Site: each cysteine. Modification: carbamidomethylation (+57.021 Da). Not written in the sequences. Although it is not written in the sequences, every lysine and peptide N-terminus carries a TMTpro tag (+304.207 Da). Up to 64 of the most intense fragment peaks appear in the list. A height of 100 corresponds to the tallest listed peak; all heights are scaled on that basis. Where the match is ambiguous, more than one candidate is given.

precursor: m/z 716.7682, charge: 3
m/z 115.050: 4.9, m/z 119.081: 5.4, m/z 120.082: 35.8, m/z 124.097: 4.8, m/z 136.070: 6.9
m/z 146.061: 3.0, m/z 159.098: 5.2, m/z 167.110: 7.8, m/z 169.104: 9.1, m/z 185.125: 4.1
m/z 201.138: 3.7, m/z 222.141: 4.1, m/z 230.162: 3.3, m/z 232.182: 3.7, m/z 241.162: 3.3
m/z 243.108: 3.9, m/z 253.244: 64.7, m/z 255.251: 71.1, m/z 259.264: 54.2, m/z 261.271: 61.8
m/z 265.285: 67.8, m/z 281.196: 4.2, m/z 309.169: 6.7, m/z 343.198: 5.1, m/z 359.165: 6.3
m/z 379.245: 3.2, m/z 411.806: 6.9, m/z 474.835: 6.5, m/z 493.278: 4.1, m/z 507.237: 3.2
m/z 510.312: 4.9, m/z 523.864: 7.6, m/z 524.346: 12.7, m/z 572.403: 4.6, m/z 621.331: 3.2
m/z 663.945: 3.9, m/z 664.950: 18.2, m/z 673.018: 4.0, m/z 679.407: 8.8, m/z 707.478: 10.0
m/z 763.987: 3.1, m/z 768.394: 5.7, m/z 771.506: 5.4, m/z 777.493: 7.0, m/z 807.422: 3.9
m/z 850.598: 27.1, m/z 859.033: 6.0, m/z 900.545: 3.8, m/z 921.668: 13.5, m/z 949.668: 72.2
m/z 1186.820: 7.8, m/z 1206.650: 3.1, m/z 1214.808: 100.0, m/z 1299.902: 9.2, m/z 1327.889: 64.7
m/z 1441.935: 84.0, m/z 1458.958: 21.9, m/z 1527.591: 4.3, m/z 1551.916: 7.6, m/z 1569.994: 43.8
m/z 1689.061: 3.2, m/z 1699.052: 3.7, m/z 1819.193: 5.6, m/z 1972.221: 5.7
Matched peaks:
m/z 120.082: immonium F
m/z 243.108: int NQ
m/z 493.278: int PPAIN
m/z 523.864: b4++
m/z 621.331: int PPAINQ
m/z 850.598: b2
m/z 859.033: b10++
m/z 900.545: b11-H2O++
m/z 921.668: a3
m/z 949.668: b3
m/z 1186.820: a6
m/z 1214.808: b6
m/z 1299.902: a7
m/z 1327.889: b7
m/z 1441.935: b8
m/z 1569.994: b9
m/z 1699.052: b10-H2O
Candidates:
1. LKVPPAINQFTQAL (prob. 0.98)
Mods: only the fixed ones; Mass error: -6.3 ppm; Share of listed intensity explained: 46%; Cleavages seen: 8 of 13; Neutral mass: 2147.283 Da; Peptide ends: one end was not made by the enzyme

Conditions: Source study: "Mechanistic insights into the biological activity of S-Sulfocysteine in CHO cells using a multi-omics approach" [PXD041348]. Species: Cricetulus griseus. The sample: run type: fraction series; strain: CHO-K1 GS; material: cells; extract: tryptic peptides, high pH reversed-phase fraction; fraction: fraction 4. Peptides were produced with trypsin as the protease. What were the spectra measured on? timsTOF Pro.